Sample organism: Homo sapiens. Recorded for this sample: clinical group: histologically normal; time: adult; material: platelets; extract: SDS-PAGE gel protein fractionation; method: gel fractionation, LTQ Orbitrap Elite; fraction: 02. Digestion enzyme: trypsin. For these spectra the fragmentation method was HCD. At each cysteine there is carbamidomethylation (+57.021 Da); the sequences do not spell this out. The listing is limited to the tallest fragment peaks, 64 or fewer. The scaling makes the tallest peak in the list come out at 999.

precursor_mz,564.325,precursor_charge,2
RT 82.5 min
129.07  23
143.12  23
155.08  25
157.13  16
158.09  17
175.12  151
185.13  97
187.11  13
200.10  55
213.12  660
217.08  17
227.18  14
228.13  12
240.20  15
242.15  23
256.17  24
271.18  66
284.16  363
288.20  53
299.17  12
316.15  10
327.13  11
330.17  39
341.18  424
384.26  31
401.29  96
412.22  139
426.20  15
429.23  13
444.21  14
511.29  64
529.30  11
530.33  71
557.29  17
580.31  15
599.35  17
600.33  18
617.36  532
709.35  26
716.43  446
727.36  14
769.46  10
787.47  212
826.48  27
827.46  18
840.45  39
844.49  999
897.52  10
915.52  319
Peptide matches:
1. [+42.0106]-GLAGAVSELLR, almost certain
Mods: acetylation on the N-terminus
Elemental formula: C49H86N14O16
Monoisotopic mass: 1126.6346 Da
Explained intensity: 97%
Neutral mass: 1126.635 Da
Peaks accounted for: 129.07 (int(AG)), 158.09 (y_1-NH3), 175.12 (y_1), 185.13 (a_2), 187.11 (int(VS)), 200.10 (int(AGA)), 213.12 (b_2), 217.08 (int(SE)), 227.18 (int(LL)), 228.13 (int(GAV)), 242.15 (int(LAG)), 256.17 (a_3), 271.18 (y_2-NH3), 284.16 (b_3), 288.20 (y_2), 299.17 (int(AGAV)), 316.15 (int(VSE)), 330.17 (int(SEL)), 341.18 (b_4), 384.26 (y_3-NH3), 401.29 (y_3), 412.22 (b_5), 429.23 (int(VSEL)), 511.29 (b_6), 530.33 (y_4), 580.31 (b_7-H2O), 599.35 (y_5-H2O), 600.33 (y_5-NH3), 617.36 (y_5), 709.35 (b_8-H2O), 716.43 (y_6), 727.36 (b_8), 769.46 (y_7-H2O), 787.47 (y_7), 826.48 (y_8-H2O), 827.46 (y_8-NH3), 840.45 (b_9), 844.49 (y_8), 897.52 (y_9-H2O), 915.52 (y_9)